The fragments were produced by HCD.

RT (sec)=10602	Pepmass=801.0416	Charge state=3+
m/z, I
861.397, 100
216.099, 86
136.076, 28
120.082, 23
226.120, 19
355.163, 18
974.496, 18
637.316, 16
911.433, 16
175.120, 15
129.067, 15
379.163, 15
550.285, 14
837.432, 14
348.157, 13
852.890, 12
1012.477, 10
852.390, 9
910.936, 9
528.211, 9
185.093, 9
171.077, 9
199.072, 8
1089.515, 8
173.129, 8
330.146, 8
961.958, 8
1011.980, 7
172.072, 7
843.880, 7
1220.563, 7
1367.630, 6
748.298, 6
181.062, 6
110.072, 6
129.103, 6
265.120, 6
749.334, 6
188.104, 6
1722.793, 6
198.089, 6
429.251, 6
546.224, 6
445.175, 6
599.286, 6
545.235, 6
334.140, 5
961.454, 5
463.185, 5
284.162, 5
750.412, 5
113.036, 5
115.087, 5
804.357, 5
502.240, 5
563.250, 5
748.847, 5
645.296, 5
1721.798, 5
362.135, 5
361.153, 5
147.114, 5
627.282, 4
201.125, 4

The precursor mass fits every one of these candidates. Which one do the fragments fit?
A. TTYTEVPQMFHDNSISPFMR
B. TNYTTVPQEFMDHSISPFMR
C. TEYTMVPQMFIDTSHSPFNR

TNYTTVPQEFMDHSISPFMR, candidate B. Matched ions (b and y): 4 for A, 16 for B and 1 for C.

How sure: very strong
Labelled peaks: 175.12 [y1], 550.29 [y4], 637.32 [y5], 837.43 [y7], 974.50 [y8], 1089.52 [y9], 1220.56 [y10], 1367.63 [y11], 748.85 [y12^2+], 1721.80 [y14], 861.40 [y14^2+], 910.94 [y15^2+], 961.45 [y16^2+], 1011.98 [y17^2+], 216.10 [b2], 379.16 [b3], 804.36 [y13-17^2+], 852.39 [y14-18^2+], 852.89 [y14-17^2+], 198.09 [b2-18], 199.07 [b2-17], 361.15 [b3-18], 362.14 [b3-17], 463.19 [b4-17], 563.25 [b5-18], 188.10 [a2], 173.13 [int(TV-28)], 185.09 [int(SP)], 201.13 [int(TV)], 226.12 [int(PQ)], 265.12 [int(YT)], 355.16 [int(PQE)], 748.30 [int(PQEFMD)], 110.07 [immonium H], 120.08 [immonium F], 136.08 [immonium Y], 911.43 [y15^2+ isotope], 961.96 [y16^2+ isotope], 1012.48 [y17^2+ isotope], 1722.79 [y14 isotope]